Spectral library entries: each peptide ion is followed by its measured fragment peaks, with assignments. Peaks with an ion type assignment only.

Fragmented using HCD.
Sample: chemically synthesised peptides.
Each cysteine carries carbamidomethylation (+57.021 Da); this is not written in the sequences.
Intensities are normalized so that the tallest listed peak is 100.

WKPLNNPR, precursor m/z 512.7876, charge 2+
159.0916 20 immonium W
175.1196 1 y1
183.1491 4 int(PL-CO)
211.1440 2 int(PL)
255.1449 4 y2-NH3
272.1714 5 y2
298.1546 31 b2-NH3
315.1810 3 b2
325.1866 2 int(PLN)
355.7004 6 y6++
369.1873 2 y3-NH3
386.2139 1 y3
411.2346 2 y7-NH3++
419.7482 3 y7++
439.2294 4 int(PLNN)
483.2302 1 y4-NH3
500.2569 6 y4
613.3411 6 y5
693.3679 5 y6-NH3
710.3934 100 y6
838.4901 1 y7
Reliability: 99%

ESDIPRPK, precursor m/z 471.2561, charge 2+
129.1023 41 y1-H2O
130.0867 11 y1-NH3
147.1127 18 y1
189.0861 4 a2
244.1631 4 y2
254.1604 5 int(PR)
305.7047 9 y5++
314.0979 14 b3-H2O
332.1091 18 b3
400.2663 4 y3
406.7345 4 y7++
462.2515 54 precursor-H2O++
497.3187 100 y4
610.4024 9 y5
725.4312 12 y6
Reliability: 99%

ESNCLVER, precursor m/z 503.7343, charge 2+
133.0430 8 immonium C(cam)
175.1189 35 y1
189.0868 10 a2
199.0711 13 b2-H2O
202.0822 3 int(SN)
217.0819 5 b2
275.0807 6 int(NC)
286.1504 6 y2-H2O
287.1328 4 y2-NH3
304.1611 63 y2
313.1137 18 b3-H2O
338.6757 6 y5++
385.2196 5 y3-H2O
403.2294 100 y3
473.1445 22 b4-H2O
495.2191 8 precursor-NH3++
516.3137 61 y4
659.3181 3 y5-NH3
676.3441 38 y5
773.3603 6 y6-NH3
790.3875 26 y6
877.4187 7 y7
Reliability: 99%

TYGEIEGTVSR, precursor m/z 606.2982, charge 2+
136.0757 7 immonium Y
175.1190 2 y1
187.0712 3 int(GE)
193.0968 3 int(YG-CO)
221.0920 3 int(YG)
237.1230 100 a2
243.1336 2 int(EI)
245.1242 1 y2-NH3
262.1505 3 y2
265.1180 19 b2
300.1551 3 int(GEI)
304.1289 2 b3-H2O
322.1394 10 b3
350.1342 5 int(YGE)
361.2195 2 y3
423.1871 3 a4
433.1704 2 b4-H2O
451.1821 8 b4
462.2679 2 y4
519.2885 23 y5
546.2546 1 b5-H2O
564.2668 1 b5
597.2900 1 precursor-H2O++
630.3174 3 y6-H2O
648.3307 31 y6
761.4146 28 y7
890.4574 8 y8
929.4672 4 y9-H2O
947.4780 81 y9
1110.5424 2 y10
Reliability: 99%

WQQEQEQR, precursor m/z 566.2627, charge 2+
159.0918 29 immonium W
175.1191 7 y1
287.1504 5 a2
298.1187 26 b2-NH3
303.1775 11 y2
315.1451 44 b2
409.1928 2 y6++
426.1772 2 b3-NH3
432.2202 10 y3
443.2037 6 b3
464.2175 8 y7-H2O++
473.2228 10 y7++
555.2210 2 b4-NH3
557.2577 2 precursor-H2O++
557.7496 67 precursor-NH3++
560.2786 12 y4
572.2470 3 b4
671.3118 2 y5-H2O
689.3211 23 y5
799.3701 4 y6-H2O
800.3547 9 y6-NH3
812.3219 2 b6-NH3
817.3800 100 y6
829.3472 2 b6
928.4127 19 y7-NH3
945.4390 12 y7
957.4073 2 b7
Reliability: 99%